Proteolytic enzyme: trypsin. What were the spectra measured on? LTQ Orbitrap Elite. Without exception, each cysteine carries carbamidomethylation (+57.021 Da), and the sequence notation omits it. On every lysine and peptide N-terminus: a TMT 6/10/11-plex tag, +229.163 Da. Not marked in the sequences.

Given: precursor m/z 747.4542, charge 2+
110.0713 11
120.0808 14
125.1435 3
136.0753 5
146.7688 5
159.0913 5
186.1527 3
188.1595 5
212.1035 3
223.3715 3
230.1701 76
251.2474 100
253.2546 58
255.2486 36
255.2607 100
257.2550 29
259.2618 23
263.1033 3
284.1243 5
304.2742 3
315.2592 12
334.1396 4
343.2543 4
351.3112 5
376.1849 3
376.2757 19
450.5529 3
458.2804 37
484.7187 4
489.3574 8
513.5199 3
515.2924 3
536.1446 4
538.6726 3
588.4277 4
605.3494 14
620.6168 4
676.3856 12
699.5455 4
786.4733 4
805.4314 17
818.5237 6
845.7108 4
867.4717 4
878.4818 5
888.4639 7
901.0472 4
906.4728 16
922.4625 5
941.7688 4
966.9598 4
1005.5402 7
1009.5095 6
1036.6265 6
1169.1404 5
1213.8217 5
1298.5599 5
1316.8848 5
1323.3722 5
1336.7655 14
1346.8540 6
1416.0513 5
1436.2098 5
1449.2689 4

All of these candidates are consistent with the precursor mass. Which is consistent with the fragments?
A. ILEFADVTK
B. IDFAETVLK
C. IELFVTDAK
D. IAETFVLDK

Pick B, IDFAETVLK. b and y ions with a match: 2 for A, 12 for B, 2 for C and 2 for D.

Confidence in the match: 99%
Peak assignments:
ion	m/z
imm. F	120.0808
tag ion	230.1701
a1	315.2592
int. DFA	334.1396
b1	343.2543
y1	376.2757
b2	458.2804
y2	489.3574
y3	588.4277
b3	605.3494
b4	676.3856
b5	805.4314
y5	818.5237
a6	878.4818
b6-H2O	888.4639
b6	906.4728
b7	1005.5402
y7	1036.6265